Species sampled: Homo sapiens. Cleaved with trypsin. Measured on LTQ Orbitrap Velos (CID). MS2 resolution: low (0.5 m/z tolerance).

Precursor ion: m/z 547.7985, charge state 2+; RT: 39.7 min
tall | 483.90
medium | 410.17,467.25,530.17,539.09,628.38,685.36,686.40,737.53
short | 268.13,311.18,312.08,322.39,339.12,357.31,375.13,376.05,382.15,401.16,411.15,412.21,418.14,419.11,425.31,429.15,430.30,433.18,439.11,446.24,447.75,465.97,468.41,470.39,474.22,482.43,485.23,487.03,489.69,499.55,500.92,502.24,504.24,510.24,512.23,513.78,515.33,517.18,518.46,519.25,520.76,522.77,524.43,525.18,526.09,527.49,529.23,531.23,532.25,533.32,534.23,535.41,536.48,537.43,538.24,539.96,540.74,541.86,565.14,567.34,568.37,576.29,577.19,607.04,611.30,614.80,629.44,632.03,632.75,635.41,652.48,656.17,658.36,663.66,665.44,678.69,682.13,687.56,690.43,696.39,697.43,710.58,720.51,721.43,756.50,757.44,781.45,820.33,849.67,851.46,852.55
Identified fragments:
y3 +EAR	375.13
y4 +V	474.22
y6 +PG	628.38
y7 +G	685.36
y8 +A	756.50
y10^2 +PL	483.90
b4	339.12
b5 +A	410.17
b6 +G	467.25
b9 +PGV	720.51
y6-NH3	611.30
y9-NH3	852.55
a5	382.15
parent-H2O^2	539.09
b5 13C	411.15
b6 13C	468.41
y6 13C	629.44
y7 13C	686.40
b9 13C	721.43
y8 13C	757.44
Ranked matches:
  GAPLAGPGVEAR (high)
PTMs: none | Molecular formula: C47H79N15O15 | Theoretical neutral mass: 1093.5880 Da | Precursor mass error: -5.1 ppm | Bond coverage: 6 of 11 | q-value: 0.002 | Peptide ends: one end was not made by the enzyme